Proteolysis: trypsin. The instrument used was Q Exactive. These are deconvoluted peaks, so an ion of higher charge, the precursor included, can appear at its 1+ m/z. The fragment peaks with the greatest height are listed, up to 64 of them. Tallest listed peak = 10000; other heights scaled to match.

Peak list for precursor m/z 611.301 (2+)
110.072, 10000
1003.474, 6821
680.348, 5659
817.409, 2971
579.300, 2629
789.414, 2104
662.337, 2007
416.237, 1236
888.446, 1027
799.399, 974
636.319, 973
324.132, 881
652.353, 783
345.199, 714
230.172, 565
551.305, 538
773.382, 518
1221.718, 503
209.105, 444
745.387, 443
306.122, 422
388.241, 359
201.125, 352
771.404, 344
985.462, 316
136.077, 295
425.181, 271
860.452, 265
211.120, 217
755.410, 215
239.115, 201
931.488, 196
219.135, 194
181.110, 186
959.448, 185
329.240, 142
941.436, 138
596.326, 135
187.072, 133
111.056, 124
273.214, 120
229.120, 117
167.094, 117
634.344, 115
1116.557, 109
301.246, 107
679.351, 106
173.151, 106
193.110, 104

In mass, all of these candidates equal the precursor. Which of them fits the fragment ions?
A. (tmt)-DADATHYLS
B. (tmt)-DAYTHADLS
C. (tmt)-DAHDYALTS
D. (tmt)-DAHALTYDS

Option B: (tmt)-DAYTHADLS. b and y ions matched: 5 for A, 9 for B, 3 for C and 3 for D.

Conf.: 99%
Peak labels:
H immonium 110.072
Y immonium 136.077
int HA-CO 181.110
int AD 187.072
y2-H2O 201.125
int HA 209.105
int TH-CO 211.120
y2 219.135
int DL 229.120
tag ion 230.172
int TH 239.115
int HAD 324.132
b1 345.199
a2 388.241
b2 416.237
int THAD 425.181
a3 551.305
b3 579.300
a4 652.353
b4-H2O 662.337
b4 680.348
a5 789.414
b5-H2O 799.399
b5 817.409
a6 860.452
b6 888.446
b7-H2O 985.462
b7 1003.474
b8 1116.557